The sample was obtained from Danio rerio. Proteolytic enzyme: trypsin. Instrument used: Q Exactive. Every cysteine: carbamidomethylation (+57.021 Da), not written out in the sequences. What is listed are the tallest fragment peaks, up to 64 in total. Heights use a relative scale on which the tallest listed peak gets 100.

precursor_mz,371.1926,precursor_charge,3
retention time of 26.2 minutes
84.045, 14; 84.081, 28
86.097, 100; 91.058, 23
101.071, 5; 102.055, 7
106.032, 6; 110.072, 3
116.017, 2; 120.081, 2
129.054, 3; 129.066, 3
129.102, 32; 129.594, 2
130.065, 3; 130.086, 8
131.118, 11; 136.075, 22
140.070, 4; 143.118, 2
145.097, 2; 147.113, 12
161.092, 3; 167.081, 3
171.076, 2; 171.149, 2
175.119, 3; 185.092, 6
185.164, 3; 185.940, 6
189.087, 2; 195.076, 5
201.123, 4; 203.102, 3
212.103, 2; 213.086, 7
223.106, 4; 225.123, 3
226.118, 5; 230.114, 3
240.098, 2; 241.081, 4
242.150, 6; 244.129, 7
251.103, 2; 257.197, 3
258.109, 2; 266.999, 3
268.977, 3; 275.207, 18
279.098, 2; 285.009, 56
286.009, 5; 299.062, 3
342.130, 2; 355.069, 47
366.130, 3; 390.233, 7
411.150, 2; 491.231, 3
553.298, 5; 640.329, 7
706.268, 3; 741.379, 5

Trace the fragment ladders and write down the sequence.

The neutral mass of the precursor (m/z 371.1926, 3+) is 1110.556 Da.

y series, C-terminal end first, starting from the mass of water plus a proton (19.018):
y1 147.113: +128.095 = K
y2 275.207: +128.094 = K
y3 390.233: +115.026 = D
y4 553.298: +163.065 = Y
y5 640.329: +87.031 = S
y6 741.379: +101.050 = T
Going from the last y ion to the whole peptide (MH+): 370.18 = an open gap

That gives [gap 370.18]TSYDKK; these steps do not settle the rest.

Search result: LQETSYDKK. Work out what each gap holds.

Gap 370.18 -> LQE (370.185)
Total: 1110.556 Da calculated, 1110.556 Da from the precursor.

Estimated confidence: 0.99
Peak identities: immonium E-18 84.045; immonium K-17 84.081; immonium L/I 86.097; immonium Q 101.071; immonium E 102.055; y1-18 129.102; y2-17^2+ 129.594; y1-17 130.086; immonium Y 136.075; y1 147.113; b2-17 225.123; b2 242.150; y2-18 257.197; y2 275.207; int. SYD 366.130; y3 390.233; y8-17^2+ 491.231; y4 553.298; y5 640.329; y6 741.379